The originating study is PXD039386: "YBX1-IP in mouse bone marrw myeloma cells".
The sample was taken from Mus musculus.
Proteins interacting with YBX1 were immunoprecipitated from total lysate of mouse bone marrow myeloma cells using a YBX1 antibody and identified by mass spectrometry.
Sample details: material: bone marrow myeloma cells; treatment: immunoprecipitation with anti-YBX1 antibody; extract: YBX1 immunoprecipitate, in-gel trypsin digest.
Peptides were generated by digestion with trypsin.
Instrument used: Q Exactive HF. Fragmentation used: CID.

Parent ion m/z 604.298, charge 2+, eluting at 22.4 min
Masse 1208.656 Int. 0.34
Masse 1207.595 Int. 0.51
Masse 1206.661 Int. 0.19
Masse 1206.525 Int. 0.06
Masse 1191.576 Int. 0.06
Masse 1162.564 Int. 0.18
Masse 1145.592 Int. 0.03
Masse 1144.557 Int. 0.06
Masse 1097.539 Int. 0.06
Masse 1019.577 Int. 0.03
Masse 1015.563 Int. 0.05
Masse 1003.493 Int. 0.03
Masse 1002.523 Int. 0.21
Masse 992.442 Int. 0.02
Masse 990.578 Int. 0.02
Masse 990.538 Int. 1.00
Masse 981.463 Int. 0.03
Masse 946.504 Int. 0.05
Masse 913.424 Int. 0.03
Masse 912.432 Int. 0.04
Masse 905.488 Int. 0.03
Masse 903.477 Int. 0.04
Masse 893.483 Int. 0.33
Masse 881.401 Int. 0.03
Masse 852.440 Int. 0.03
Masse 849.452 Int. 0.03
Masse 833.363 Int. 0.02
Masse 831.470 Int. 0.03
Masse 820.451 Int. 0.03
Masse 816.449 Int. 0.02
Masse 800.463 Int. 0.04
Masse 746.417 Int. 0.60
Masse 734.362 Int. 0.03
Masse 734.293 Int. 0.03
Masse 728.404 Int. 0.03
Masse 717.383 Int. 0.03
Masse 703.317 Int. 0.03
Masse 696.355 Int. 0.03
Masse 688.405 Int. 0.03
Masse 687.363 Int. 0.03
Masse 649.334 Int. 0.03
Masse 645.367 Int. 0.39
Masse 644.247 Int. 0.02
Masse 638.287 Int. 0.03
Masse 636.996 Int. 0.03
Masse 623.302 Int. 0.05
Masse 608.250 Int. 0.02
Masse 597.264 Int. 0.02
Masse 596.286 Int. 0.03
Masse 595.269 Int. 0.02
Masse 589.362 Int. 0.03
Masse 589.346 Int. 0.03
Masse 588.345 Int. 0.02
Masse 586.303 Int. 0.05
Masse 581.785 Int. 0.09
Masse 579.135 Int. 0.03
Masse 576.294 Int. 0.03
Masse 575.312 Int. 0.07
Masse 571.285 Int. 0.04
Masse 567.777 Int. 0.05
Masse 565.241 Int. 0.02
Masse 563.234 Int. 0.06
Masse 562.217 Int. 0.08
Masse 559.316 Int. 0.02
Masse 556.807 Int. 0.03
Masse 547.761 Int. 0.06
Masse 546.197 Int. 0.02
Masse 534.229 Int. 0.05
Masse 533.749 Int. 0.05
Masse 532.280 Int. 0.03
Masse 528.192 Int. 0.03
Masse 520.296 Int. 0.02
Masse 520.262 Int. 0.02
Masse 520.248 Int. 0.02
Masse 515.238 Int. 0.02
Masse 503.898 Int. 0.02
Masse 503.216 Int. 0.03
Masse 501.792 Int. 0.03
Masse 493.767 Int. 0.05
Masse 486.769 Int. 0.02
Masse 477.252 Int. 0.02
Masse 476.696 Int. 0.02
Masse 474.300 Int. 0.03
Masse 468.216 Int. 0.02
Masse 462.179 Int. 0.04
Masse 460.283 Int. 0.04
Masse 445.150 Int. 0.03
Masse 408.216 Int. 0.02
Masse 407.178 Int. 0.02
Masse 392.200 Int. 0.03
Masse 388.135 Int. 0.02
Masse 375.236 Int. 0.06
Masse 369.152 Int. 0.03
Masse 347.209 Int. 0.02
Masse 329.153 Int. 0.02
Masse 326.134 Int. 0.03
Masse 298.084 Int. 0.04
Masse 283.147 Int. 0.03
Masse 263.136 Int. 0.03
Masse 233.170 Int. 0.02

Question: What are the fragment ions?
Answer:
y3	375.236
y4	474.300
y5	588.345
y6	645.367
y7	746.417
y8	893.483
y9	990.538
b3	462.179
b4	563.234
b6	734.293
b7	833.363
y7-H2O	728.404
y9-H2O^2	486.769
p	1207.595

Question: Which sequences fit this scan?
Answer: (+57.02)-C(+57.02)PFTGNVSIR (confidence 0.90)

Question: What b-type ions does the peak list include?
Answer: b3, b4, b6 and b7.